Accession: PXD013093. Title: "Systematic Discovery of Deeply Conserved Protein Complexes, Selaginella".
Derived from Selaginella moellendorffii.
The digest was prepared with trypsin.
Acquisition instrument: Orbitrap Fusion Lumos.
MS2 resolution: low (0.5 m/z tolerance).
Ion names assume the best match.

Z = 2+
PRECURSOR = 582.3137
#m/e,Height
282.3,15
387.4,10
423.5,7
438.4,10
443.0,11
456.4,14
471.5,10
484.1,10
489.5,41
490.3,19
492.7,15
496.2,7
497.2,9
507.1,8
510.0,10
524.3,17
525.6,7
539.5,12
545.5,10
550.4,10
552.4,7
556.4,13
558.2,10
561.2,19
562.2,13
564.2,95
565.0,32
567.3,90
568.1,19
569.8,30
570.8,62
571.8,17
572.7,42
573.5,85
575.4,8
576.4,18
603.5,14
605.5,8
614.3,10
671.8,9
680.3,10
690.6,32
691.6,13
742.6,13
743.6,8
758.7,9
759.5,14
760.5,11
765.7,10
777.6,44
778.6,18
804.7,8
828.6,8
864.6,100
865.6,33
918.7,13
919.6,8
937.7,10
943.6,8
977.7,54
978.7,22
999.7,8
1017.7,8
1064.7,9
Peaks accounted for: {"603.5": "y5", "690.6": "y6", "777.6": "y7", "864.6": "y8", "977.7": "y9", "489.5": "y9(2+)", "1064.7": "y10", "387.4": "b4", "918.7": "b9", "1017.7": "b10", "759.5": "y7-18", "282.3": "b3-18", "456.4": "b5-18", "999.7": "b10-18", "573.5": "p-18(2+)", "691.6": "y6 iso1", "778.6": "y7 iso1", "865.6": "y8 iso1", "919.6": "b9 iso1", "978.7": "y9 iso1"}
Interpretation: VSISSSIEDVK
Match confidence: 99%
Mods: none
Formula: C49H86N12O20
Precursor mass error: +4.0 ppm
Matched intensity: 42%
Precursor neutral mass: 1162.613 Da